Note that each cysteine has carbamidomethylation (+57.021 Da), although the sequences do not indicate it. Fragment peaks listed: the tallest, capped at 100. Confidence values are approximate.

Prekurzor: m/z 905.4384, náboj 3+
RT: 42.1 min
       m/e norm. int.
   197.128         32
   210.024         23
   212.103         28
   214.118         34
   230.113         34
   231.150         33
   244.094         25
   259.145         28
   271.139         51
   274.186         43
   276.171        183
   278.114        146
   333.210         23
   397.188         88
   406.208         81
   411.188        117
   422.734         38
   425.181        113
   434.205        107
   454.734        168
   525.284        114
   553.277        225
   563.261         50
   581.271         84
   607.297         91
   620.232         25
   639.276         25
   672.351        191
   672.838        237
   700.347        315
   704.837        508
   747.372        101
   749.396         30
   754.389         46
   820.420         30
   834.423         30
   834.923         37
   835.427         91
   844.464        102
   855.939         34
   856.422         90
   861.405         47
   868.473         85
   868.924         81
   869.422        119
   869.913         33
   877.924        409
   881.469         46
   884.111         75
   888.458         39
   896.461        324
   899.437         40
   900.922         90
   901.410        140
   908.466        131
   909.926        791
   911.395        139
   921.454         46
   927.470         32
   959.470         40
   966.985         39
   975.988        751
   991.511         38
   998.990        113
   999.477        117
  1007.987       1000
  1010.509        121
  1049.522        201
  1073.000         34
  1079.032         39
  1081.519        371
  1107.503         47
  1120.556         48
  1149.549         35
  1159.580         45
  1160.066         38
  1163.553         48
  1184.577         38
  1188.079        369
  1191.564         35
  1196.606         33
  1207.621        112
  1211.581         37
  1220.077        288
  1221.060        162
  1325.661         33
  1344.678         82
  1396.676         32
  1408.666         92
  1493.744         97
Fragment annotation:
- y(3)(2+), 212.103
- y(5), 639.276
- y(7), 908.466
- y(7)(2+), 454.734
- y(11), 1408.666
- y(11)(2+), 704.837
- y(14)(2+), 861.405
- y(15)(2+), 909.926
- y(17)(2+), 1007.987
- y(18)(2+), 1081.519
- y(20)(2+), 1191.564
- y(22)(3+), 856.422
- b(2), 276.171
- b(5), 553.277
- b(6), 700.347
- b(8), 896.461
- b(21)(2+), 1220.077
- y(7)-64, 844.464
- y(7)-64(2+), 422.734
- y(9)-17, 1107.503
- y(11)-64(2+), 672.838
- y(15)-64(2+), 877.924
- y(15)-18(2+), 900.922
- y(15)-17(2+), 901.410
- y(17)-64(2+), 975.988
- y(17)-18(2+), 998.990
- y(17)-17(2+), 999.477
- y(18)-64(2+), 1049.522
- y(18)-17(2+), 1073.000
- b(2)-17, 259.145
- a(5), 525.284
- a(6), 672.351
- a(8), 868.473
- parent-64(3+), 884.111
- parent-18(3+), 899.437
- int PV, 197.128
- int GGY, 278.114
- int KGGY, 406.208
- int PPTD, 411.188
- int GGYF, 425.181
Potential peptides:
1) FKGGYFPVPPTDHFTDLRSEM[+15.9949]TR (99%)
Modifications: oxidation on M21
Formula: C123H180N32O36S
Calculated monoisotopic mass: 2713.2959 Da
Mass error: -0.9 ppm
Species: Frankia alni
Order not fixed by the main ion series: G4-Y5, P7-V8, P10-D12, H13-D16, L17-R18, S19-E20, T22-R23
Further peaks fit a co-eluting peptide: SAASPADSIEGYQTVVSK, 2+, precursor 905.45. Ions: b(3) 230.113, y(8) 881.469, y(12) 1325.661, y(14) 1493.744

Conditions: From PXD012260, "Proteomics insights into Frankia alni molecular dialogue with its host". Taxonomy: Frankia alni ACN14a. The sample: strain: ACN14a. For digestion, trypsin was used. Acquired on Q Exactive.